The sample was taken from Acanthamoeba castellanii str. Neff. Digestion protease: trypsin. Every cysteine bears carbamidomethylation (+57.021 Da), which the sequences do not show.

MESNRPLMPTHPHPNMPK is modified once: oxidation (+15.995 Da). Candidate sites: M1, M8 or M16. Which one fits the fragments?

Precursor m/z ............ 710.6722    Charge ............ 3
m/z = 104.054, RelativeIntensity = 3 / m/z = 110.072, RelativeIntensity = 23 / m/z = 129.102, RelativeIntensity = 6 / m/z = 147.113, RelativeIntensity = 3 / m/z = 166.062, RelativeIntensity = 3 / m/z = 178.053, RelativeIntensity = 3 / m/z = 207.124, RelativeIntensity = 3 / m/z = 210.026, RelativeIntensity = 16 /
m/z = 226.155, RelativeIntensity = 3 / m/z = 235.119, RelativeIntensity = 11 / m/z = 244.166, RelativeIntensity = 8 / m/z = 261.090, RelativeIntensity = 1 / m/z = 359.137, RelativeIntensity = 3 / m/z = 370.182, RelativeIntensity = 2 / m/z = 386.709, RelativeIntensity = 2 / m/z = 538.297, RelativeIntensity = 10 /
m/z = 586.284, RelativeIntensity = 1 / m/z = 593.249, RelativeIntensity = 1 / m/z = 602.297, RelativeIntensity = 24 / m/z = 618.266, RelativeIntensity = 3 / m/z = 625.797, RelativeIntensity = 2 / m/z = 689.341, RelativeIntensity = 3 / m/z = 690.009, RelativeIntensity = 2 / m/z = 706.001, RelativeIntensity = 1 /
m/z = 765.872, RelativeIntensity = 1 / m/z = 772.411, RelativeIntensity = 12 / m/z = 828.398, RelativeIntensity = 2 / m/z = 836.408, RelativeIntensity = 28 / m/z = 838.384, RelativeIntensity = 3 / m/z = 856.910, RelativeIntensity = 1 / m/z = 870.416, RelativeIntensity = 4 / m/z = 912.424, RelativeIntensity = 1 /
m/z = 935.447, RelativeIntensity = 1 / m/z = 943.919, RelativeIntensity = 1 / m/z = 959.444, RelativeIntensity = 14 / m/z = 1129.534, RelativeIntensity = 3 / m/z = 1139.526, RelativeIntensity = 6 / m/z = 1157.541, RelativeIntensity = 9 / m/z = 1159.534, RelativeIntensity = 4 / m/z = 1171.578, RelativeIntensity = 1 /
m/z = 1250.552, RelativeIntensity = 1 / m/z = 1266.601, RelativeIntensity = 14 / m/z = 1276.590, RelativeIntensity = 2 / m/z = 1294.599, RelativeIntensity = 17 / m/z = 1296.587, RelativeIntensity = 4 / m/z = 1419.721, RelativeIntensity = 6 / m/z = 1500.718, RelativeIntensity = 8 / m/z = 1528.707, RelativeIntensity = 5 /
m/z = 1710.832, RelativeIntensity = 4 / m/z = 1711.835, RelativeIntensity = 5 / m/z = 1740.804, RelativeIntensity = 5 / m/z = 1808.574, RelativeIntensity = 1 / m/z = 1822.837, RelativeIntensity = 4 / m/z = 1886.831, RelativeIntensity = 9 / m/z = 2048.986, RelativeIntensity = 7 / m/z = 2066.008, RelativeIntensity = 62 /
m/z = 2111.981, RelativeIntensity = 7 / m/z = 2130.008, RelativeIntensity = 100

The site is M16, and the peptide is written MESNRPLMPTHPHPNM[Oxidation]PK. M16 accounts for y5 at 602.297, y7 at 836.408 and b11 at 1294.599, which M8 cannot do. ion(s): y5 at 602.297, y7 at 836.408 and b11 at 1294.599 | fits: M16 | does not fit: M1.

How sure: 99%
Identified fragments:
147.113	y1
244.166	y2
602.297	y5
370.182	y6²⁺
836.408	y7
1171.578	y10
586.284	y10²⁺
261.090	b2
618.266	b5
828.398	b7
959.444	b8
1157.541	b10
1294.599	b11
1528.707	b13
870.416	b15²⁺
1886.831	b16
943.919	b16²⁺
129.102	y1-H2O
226.155	y2-H2O
538.297	y5-CH4SO
772.411	y7-CH4SO
1139.526	b10-H2O
1276.590	b11-H2O
1822.837	b16-CH4SO
1266.601	a11
1500.718	a13
689.341	precursor-CH4SO³⁺
2130.008	precursor
359.137	int(PNM[Oxidation])
593.249	int(PHPNM[Oxidation])
104.054	imm M
110.072	imm H